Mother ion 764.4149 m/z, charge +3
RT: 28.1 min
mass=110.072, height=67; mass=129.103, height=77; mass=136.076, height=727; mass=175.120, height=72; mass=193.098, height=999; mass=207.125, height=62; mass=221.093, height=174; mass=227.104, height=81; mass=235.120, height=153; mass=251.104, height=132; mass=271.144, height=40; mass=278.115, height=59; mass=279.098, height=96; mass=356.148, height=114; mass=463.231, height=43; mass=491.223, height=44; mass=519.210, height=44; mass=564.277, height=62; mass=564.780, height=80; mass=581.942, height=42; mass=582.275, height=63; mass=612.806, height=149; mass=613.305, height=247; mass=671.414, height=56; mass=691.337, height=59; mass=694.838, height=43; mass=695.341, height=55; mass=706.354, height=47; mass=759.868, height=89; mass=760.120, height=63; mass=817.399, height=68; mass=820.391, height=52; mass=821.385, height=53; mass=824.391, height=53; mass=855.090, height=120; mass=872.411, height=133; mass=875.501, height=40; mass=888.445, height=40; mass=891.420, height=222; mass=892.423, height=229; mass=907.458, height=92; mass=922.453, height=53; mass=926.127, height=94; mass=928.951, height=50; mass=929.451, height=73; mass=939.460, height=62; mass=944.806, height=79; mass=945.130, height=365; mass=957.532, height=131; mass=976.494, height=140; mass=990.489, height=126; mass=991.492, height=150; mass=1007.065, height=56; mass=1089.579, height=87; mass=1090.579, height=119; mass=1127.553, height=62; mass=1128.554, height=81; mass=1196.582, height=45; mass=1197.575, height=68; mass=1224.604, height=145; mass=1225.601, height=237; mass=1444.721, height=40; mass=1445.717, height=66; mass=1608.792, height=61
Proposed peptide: DYVTESLEERSVVLPLKKGE
Conf.: low, 60%
Close rivals: none found
Precursor neutral mass: 2290.223 Da
Fragment annotation: [(136.076, "immonium Y"), (251.104, "a2"), (957.532, "y17^2"), (279.098, "b2"), (907.458, "b16-17^2"), (1007.065, "y18^2"), (671.414, "y6")]
Likely also present: GYGGGVIGRYTDLPEEYPHVAEFHTMR, 4+, precursor 763.62. Ions: y1 175.120, b2 221.093, b3 278.115, b6 491.223, y5 691.337, y7 891.420, y8 990.489

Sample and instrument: The sample was taken from Acididesulfobacillus acetoxydans. The sample: strain: DSM 29876; material: cells; medium: anoxic basal medium with glycerol and yeast extract; time: mid-exponential phase; treatment: sulfate as electron acceptor (20 mM sulfate). Proteolytic enzyme: trypsin. For these measurements the instrument was Orbitrap Exploris 480 and fragmentation was done by HCD.